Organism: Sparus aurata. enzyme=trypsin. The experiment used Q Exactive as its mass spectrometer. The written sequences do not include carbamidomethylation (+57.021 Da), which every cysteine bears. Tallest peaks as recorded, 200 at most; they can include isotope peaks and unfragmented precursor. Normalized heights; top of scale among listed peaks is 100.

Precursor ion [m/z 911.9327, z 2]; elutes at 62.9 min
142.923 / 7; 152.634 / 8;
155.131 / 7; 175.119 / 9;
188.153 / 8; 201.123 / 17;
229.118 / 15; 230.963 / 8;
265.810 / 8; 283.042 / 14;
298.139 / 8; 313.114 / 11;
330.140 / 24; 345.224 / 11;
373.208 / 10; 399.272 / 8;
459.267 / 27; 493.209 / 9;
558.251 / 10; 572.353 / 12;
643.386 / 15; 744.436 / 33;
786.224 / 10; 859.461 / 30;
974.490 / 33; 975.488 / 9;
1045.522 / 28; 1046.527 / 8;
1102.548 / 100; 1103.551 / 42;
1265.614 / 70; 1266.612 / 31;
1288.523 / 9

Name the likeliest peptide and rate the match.
VESNQYGADDTALNGIR
Match confidence: almost certain

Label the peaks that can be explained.
175.119 y1, 345.224 y3, 459.267 y4, 572.353 y5, 643.386 y6, 744.436 y7, 859.461 y8, 974.490 y9, 1045.522 y10, 1102.548 y11, 1265.614 y12, 229.118 b2, 558.251 b5, 298.139 b3-H2O, 201.123 a2, 330.140 SNQ internal, 975.488 y9 isotope, 1046.527 y10 isotope, 1103.551 y11 isotope, 1266.612 y12 isotope

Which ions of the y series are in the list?
y1, y3, y4, y5, y6, y7, y8, y9, y10, y11 and y12.

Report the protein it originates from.
Vitelline membrane outer layer 1 homolog (VMO1, A0A671WFK5), residues 71 to 87.